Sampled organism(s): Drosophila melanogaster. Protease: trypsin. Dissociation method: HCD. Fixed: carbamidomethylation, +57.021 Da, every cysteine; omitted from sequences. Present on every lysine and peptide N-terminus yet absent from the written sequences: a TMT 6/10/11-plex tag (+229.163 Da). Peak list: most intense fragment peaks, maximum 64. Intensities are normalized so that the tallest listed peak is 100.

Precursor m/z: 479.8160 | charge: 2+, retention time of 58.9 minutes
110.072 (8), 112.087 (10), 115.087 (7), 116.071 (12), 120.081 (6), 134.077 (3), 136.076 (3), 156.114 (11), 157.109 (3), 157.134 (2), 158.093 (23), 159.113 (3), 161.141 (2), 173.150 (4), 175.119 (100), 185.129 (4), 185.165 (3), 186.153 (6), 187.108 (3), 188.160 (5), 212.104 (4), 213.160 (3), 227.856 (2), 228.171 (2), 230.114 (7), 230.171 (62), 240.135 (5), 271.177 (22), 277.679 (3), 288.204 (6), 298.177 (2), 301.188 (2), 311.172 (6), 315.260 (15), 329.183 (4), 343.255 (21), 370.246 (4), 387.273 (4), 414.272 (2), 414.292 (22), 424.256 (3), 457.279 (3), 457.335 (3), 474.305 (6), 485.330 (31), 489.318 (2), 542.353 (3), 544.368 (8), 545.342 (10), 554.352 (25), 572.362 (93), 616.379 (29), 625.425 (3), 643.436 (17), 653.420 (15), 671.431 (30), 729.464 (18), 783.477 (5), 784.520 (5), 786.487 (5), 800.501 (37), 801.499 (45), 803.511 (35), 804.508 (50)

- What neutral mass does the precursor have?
  First m/z − 1.00728, then × 2: 957.617 Da.

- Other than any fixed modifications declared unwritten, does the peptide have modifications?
  Nope.

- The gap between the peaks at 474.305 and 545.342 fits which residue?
  A difference of 71.037 is observed; it matches alanine (A), residue mass 71.037.

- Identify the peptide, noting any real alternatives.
  1. LAASVLR, 99%

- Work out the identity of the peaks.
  {"y1": 175.119, "y2": 288.204, "y3": 387.273, "y4": 474.305, "y5": 545.342, "y6": 616.379, "b1": 343.255, "b2": 414.292, "b3": 485.330, "b4": 572.362, "b5": 671.431, "b6": 784.520, "y1-H2O": 157.109, "y1-NH3": 158.093, "y2-NH3": 271.177, "y3-NH3": 370.246, "y4-NH3": 457.279, "b4-H2O": 554.352, "b5-H2O": 653.420, "a1": 315.260, "a3": 457.335, "a4": 544.368, "a5": 643.436, "internal SV-CO": 159.113, "internal VL-CO": 185.165, "internal SV": 187.108, "internal AAS-H2O": 212.104, "internal VL": 213.160, "internal AAS": 230.114, "internal AASV": 329.183, "Imm-R-NH3": 112.087, "whole tag": 230.171}

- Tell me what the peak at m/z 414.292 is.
  The ion b2 accounts for m/z 414.292: the first 2 residues (LA), charge 1+.

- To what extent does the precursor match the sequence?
  From the calculated m/z, 479.8160, an error of 0.0 ppm follows.